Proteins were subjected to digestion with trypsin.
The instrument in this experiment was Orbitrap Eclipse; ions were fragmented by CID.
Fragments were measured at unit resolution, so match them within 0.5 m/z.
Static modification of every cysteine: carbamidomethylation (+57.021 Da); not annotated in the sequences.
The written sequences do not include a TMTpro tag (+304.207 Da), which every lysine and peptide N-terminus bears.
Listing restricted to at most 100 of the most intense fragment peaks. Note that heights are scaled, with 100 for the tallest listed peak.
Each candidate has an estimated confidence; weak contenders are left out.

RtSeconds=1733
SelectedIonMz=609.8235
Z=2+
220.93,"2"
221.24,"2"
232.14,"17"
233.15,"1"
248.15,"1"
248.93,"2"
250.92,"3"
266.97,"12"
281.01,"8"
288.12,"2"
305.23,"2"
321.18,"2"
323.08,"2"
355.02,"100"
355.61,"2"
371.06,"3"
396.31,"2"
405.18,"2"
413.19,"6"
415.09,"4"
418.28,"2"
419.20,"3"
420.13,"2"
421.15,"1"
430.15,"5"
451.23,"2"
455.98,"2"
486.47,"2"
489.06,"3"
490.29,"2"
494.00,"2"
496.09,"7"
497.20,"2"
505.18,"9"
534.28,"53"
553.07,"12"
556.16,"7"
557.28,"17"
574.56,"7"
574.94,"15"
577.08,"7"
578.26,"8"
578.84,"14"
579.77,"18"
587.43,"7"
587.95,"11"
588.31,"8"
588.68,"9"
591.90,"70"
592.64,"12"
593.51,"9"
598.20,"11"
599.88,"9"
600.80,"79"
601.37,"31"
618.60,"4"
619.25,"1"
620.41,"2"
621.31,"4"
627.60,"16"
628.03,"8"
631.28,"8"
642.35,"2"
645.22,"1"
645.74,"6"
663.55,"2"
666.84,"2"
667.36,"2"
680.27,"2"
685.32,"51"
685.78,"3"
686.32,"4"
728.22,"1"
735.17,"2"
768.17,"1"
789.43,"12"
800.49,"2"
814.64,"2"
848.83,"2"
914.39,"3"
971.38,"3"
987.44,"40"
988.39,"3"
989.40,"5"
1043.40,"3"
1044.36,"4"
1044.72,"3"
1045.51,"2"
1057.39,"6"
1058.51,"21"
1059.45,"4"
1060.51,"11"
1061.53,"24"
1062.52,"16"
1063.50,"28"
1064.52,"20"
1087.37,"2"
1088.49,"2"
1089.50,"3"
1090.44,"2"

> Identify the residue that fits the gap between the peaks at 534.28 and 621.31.
The spacing of 87.03 matches serine (S), whose residue mass is 87.03.

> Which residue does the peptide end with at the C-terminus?
That is arginine (R).

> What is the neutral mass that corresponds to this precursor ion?
Neutral mass = 2 × (m/z − 1.00728) = 1217.632 Da.

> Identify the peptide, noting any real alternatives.
NDSPAPGTR (99%)

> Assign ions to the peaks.
p-H2O++	600.80
b2	534.28
y7	685.32
b5	789.43
y6	598.20
y4-NH3	413.19
y4	430.15
b8	1044.36
b3	621.31
b1	419.20
y8	800.49

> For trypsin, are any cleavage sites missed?
No.

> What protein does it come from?
exo-alpha-sialidase (KY5_2262c, A0A291Q664), residues 234 to 242.